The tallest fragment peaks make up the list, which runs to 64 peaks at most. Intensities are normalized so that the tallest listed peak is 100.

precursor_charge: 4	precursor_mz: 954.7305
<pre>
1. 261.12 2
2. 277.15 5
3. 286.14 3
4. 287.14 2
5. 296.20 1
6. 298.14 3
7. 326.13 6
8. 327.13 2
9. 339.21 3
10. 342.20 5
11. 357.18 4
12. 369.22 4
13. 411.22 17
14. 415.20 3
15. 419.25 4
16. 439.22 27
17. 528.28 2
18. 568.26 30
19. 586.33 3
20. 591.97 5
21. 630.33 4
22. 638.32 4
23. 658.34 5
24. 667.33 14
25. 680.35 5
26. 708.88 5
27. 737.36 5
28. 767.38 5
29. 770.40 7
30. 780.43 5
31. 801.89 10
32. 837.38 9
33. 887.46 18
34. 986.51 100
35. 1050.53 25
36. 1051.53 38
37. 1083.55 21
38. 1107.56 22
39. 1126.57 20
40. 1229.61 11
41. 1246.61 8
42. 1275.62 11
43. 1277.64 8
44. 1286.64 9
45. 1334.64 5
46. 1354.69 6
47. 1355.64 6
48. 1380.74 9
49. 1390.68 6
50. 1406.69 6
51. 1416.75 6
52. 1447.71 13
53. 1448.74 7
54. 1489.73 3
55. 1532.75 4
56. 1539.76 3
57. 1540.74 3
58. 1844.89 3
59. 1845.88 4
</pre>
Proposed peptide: [-17.0265]-QDVIEVIEKAHNNELEPTPGNTLRQTFENQVNR
Confidence: very likely, 90%
Other contenders: none close
Modifications: cyclisation to pyroglutamate on the N-terminus | Elemental formula: C163H259N49O57 | Monoisotopic mass: 3814.8874 Da | Precursor mass error: +1.4 ppm | Intensity explained: 60% | Backbone bonds with an ion: 10 of 32 | Taxon: Mus musculus
Labelled peaks: 298.14 (a3), 326.13 (b3), 342.20 (int. VIE), 357.18 (int. NEL), 411.22 (a4), 439.22 (b4), 568.26 (b5), 591.97 (y15^3+), 630.33 (y5), 667.33 (b6), 680.35 (b12^2+), 737.36 (b13^2+), 801.89 (b14^2+), 887.46 (y15^2+), 986.51 (y17^2+), 1050.53 (y27^3+), 1083.55 (y28^3+), 1107.56 (y19^2+), 1126.57 (y29^3+), 1844.89 (b16), 1845.88 (b16 isotope)

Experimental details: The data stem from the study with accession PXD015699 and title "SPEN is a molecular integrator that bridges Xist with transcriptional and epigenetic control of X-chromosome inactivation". Species: Mus musculus. Sample conditions: material: nuclear extract; extract: GFP-trap immunoprecipitate. For digestion, trypsin was used. Acquisition: HCD on Q Exactive HF-X.